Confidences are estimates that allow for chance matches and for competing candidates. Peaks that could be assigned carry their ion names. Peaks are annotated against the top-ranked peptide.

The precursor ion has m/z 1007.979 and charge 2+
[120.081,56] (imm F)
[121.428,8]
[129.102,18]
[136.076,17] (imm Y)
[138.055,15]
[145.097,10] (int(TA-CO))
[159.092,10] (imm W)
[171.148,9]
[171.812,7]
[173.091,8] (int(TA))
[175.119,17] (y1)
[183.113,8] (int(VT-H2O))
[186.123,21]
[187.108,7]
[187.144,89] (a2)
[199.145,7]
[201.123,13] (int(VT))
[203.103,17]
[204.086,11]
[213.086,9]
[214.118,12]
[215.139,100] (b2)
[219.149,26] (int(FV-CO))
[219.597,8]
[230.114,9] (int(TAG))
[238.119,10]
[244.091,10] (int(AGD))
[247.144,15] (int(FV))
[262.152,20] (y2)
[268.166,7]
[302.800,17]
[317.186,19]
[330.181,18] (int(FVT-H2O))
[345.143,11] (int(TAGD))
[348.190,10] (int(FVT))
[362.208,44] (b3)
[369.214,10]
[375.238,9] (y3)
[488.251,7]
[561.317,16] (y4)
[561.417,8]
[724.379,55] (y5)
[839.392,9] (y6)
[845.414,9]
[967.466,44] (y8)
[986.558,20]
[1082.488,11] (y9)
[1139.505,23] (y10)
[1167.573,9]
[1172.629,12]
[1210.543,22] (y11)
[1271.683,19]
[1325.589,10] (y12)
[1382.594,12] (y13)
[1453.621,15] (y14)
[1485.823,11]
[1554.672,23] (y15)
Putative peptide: TIFVTAGDAGN[Deamidated]GADYWISR, confident
Molecular formula: C90H131N23O30
Calculated monoisotopic mass: 2013.9432 Da
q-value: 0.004
From protein: N-acetylglucosaminylphosphatidylinositol deacetylase (AFUA_8G00630, Q4WB08)
Location: 50-68
Precursor neutral mass: 2013.943 Da
Stretches of unproven order: T1-I2, G12-A13

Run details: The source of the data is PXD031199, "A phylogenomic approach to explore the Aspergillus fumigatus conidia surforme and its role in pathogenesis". The sample: material: conidial surface peptides (trypsin shaving); medium: potato dextrose agar. enzyme=trypsin. Source instrument: Q Exactive HF.